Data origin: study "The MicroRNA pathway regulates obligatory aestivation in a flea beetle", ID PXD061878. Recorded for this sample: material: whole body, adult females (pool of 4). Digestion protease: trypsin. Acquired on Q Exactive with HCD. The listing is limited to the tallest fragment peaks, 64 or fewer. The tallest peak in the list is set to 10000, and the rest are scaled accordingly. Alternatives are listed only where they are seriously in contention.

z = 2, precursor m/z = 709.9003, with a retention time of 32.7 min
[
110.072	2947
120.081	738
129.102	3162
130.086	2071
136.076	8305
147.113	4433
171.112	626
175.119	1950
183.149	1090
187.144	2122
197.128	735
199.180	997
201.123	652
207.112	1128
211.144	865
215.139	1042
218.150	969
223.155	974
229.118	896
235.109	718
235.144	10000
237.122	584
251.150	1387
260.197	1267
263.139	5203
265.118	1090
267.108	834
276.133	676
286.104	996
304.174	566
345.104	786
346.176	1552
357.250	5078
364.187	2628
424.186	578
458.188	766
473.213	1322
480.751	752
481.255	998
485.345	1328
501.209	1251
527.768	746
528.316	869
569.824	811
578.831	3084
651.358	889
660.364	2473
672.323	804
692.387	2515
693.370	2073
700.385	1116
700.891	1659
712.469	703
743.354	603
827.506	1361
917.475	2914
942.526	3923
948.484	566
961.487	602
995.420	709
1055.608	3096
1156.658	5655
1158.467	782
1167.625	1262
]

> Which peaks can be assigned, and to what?
- 147.11: y1
- 260.20: y2
- 357.25: y3
- 485.35: y4
- 712.47: y6
- 827.51: y7
- 942.53: y8
- 1055.61: y9
- 1156.66: y10
- 578.83: y10^2
- 660.36: y11^2
- 263.14: b2
- 364.19: b3
- 129.10: y1-H2O
- 130.09: y1-NH3
- 569.82: y10-H2O^2
- 651.36: y11-H2O^2
- 346.18: b3-H2O
- 235.14: a2
- 700.89: precursor-H2O^2
- 183.15: int PI-CO
- 187.14: int TL-CO
- 197.13: int TL-H2O
- 201.12: int LD-CO
- 211.14: int PI
- 215.14: int TL
- 229.12: int LD
- 237.12: int YT-CO
- 265.12: int YT
- 345.10: int DDN
- 458.19: int LDDN
- 136.08: imm. Y

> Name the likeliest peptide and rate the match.
#1 VYTLDDNLKPIK	near certain

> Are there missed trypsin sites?
Count: 0.

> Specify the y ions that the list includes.
y1, y2, y3, y4, y6, y7, y8, y9, y10 and y11.